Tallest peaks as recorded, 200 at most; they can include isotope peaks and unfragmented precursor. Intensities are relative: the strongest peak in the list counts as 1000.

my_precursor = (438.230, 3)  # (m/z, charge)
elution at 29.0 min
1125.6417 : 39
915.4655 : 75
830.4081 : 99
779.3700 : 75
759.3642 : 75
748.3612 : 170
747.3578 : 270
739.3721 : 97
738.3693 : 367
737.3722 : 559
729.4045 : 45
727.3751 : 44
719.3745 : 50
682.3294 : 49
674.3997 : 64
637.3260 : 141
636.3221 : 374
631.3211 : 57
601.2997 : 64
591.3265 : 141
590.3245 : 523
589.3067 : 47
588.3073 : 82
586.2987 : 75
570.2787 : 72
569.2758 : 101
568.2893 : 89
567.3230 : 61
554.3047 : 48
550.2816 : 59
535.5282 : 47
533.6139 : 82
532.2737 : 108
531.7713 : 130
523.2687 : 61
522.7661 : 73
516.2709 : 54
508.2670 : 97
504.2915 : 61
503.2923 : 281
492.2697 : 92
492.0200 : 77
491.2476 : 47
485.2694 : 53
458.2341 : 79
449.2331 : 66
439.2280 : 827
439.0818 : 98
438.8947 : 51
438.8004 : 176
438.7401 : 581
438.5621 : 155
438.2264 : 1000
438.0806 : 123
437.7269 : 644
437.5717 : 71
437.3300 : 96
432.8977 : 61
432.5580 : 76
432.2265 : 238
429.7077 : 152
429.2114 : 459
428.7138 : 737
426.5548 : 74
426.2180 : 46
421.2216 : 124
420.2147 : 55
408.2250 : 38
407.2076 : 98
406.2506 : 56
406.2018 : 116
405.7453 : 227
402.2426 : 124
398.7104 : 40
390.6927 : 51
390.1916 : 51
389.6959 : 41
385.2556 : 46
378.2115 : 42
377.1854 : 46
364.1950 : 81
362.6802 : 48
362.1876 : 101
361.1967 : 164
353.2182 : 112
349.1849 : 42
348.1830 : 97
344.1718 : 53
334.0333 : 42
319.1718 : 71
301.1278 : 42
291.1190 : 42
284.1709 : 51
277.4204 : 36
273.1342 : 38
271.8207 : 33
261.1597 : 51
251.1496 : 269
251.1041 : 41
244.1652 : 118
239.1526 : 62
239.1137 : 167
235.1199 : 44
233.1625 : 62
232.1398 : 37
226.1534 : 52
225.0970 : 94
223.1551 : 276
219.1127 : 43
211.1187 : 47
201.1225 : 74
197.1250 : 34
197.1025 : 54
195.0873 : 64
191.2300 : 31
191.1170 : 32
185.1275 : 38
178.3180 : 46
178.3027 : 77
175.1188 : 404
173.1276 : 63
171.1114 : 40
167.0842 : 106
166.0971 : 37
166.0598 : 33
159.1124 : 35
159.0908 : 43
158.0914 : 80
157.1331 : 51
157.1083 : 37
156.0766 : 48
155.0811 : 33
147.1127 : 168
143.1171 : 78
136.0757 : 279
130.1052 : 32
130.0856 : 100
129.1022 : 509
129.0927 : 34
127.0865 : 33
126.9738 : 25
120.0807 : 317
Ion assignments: 175.12 y1+; 232.14 y2+; 402.24 y4+; 503.29 y5+; 590.32 y6+; 727.38 y7+; 364.20 y7++; 915.47 y9+; 458.23 y9++; 531.77 y10++; 588.31 y11++; 251.15 b2+; 586.30 b5+; 362.19 b6++; 157.11 y1-H2O+; 158.09 y1-NH3+; 398.71 y8-H2O++; 449.23 y9-H2O++; 522.77 y10-H2O++; 568.29 b5-H2O+; 223.16 a2+; 432.23 p-H2O+++; 438.23 p+++; 120.08 imm F; 432.56 p-H2O+++ isotope; 438.56 p+++ isotope; 438.89 p+++ 2nd isotope; 504.29 y5+ isotope; 523.27 y10-H2O++ isotope; 532.27 y10++ isotope; 591.33 y6+ isotope
ID: HLFTSHSTGIGR
P(correct): 0.99
PTMs: none
Elemental formula: C57H89N19O17
Protein's organism: Homo sapiens
Precursor neutral mass: 1311.668 Da

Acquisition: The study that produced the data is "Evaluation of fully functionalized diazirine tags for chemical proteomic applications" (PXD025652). The biological source of the sample is Homo sapiens. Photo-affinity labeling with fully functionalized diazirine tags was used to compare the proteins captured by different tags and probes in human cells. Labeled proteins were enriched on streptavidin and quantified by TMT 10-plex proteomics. The digest was prepared with trypsin. Which instrument and fragmentation? Orbitrap Fusion Lumos and HCD.